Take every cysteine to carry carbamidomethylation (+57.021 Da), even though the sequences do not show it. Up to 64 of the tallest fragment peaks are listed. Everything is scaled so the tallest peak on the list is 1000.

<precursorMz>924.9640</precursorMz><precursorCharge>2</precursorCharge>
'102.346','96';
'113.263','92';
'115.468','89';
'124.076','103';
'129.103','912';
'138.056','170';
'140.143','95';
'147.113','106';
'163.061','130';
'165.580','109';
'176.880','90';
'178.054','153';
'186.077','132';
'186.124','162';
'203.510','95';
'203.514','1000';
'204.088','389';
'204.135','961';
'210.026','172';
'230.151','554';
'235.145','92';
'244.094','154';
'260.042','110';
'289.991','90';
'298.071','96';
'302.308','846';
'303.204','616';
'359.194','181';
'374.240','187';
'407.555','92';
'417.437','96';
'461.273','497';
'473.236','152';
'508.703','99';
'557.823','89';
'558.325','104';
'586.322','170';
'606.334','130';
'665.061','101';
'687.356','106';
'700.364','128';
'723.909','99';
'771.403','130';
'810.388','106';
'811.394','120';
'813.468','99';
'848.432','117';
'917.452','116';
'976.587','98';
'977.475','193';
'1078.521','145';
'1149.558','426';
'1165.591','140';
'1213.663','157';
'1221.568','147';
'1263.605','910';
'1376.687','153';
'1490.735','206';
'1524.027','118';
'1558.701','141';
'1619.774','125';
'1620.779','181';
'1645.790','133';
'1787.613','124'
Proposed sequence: TKENINATENCISAVGK (0.99)
Elemental formula: C75H129N23O29S | Calculated mass: 1847.9047 Da | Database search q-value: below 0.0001 | Protein's organism: Bos taurus | Measured neutral mass: 1847.913 Da | Residues the ladder does not order: T1-K2, N10-I12
Assigned peaks:
m/z 129.103: y1-H2O
m/z 147.113: y1
m/z 186.124: y2-H2O
m/z 204.135: y2
m/z 230.151: b2
m/z 244.094: internal EN
m/z 303.204: y3
m/z 359.194: b3
m/z 374.240: y4
m/z 461.273: y5
m/z 473.236: b4
m/z 558.325: a5
m/z 586.322: b5
m/z 700.364: b6
m/z 771.403: b7
m/z 810.388: y15^2
m/z 848.432: y8
m/z 977.475: y9
m/z 1078.521: y10
m/z 1149.558: y11
m/z 1263.605: y12
m/z 1376.687: y13
m/z 1490.735: y14
m/z 1619.774: y15
m/z 1620.779: y15 M+1
m/z 1645.790: b15

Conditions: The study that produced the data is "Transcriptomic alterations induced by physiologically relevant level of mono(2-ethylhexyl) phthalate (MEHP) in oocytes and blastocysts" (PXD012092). The sample was sourced from Bos taurus. Proteolysis was carried out with trypsin. Spectra from Q Exactive.